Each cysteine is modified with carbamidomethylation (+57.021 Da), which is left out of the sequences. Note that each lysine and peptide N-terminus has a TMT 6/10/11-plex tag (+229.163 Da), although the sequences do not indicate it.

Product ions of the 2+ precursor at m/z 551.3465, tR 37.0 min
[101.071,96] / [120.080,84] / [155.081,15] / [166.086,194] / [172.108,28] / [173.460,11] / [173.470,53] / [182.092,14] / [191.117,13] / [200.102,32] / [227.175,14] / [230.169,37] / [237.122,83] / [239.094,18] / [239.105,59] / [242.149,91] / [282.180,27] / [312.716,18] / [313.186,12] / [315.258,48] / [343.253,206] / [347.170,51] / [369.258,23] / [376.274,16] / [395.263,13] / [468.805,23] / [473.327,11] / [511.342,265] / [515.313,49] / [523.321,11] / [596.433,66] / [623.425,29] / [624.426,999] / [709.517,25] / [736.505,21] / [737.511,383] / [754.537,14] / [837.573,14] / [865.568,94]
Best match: IPALLQAF
Confidence: 0.99
Next best: n/a
Formula: C51[13C]4H89N10[15N]O12
Monoisotopic mass: 1100.6797 Da
Intensity explained: 88%
Bonds covered: 6 of 7
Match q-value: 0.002
Source protein: Major facilitator superfamily (MFS) profile domain-containing protein (CTHT_0057310, G0SCI1)
Organism: Chaetomium thermophilum
Cleavage: one end was not made by the enzyme
Order not shown by the fragments: P2-A3
Peaks accounted for: b_4 624.426; b_5 737.511; b_3 511.342; b_1 343.253; y_1 166.086; imm(Q) 101.071; b_6 865.568; internal-LQ 242.149; imm(F) 120.080; y_2 237.122; a_4 596.433; y_3-H2O 347.170; a_1 315.258; tag ion 230.169; internal-QA 200.102; internal-QA-CO 172.108; internal-PAL 282.180; a_5 709.517; a_6 837.573; internal-LL 227.175; internal-PALL 395.263; internal-LQA 313.186; internal-PALLQ 523.321

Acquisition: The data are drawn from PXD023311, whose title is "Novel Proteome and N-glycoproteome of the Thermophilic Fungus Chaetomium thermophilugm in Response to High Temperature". The analysed material came from Thermochaetoides thermophila. Sample conditions: strain: CGMCC 3.17990; material: mycelium; medium: CCM medium; time: 3 days growth; temperature: 30, 50 and 55 °C mixed in one TMT set; fraction: 11. The digestion used trypsin. MS/MS on Q Exactive Plus, fragmentation by HCD.